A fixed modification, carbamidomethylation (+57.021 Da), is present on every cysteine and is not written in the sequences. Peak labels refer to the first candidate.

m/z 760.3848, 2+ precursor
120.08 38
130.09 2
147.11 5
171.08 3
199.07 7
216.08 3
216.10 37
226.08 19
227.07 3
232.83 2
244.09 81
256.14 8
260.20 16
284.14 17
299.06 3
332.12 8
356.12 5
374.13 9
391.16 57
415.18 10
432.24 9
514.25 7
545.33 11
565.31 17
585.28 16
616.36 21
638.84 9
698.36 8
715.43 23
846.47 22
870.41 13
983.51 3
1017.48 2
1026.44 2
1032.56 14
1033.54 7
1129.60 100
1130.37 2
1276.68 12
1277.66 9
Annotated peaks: 147.11: y_1, 260.20: y_2, 432.24: y_4, 545.33: y_5, 616.36: y_6, 715.43: y_7, 846.47: y_8, 1032.56: y_9, 1129.60: y_10, 565.31: y_10²⁺, 1276.68: y_11, 638.84: y_11²⁺, 244.09: b_2, 391.16: b_3, 130.09: y_1-NH3, 226.08: b_2-H2O, 227.07: b_2-NH3, 374.13: b_3-NH3, 216.10: a_2, 256.14: internal-PW-CO, 284.14: internal-PW, 415.18: internal-PWM, 514.25: internal-PWMV, 585.28: internal-PWMVA, 698.36: internal-PWMVAI, 120.08: F immonium
Possible sequences: {"NEFPWMVAIGDIK": "near certain"}
Mods: none
Elemental formula: C71H106N16O19S
Monoisotopic mass: 1518.7541 Da
Precursor error: +0.6 ppm
Explained intensity: 89%
Backbone bonds with an ion: 10 of 12
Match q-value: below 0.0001
Protein: limulus clotting factor C (NEZAVI_LOCUS6137, A0A9P0H5S6)
Measured neutral mass: 1518.755 Da
Stretches of unproven order: N1-E2, G10-D11

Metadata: This sample is of Nezara viridula origin. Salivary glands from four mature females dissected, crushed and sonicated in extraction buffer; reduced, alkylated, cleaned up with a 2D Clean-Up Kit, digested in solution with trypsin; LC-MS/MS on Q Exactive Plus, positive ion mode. The sample: material: salivary glands; sex and stage: mature female; extract: soluble protein extract, trypsin digest. The digest was prepared with trypsin. Spectra were acquired on Q Exactive Plus.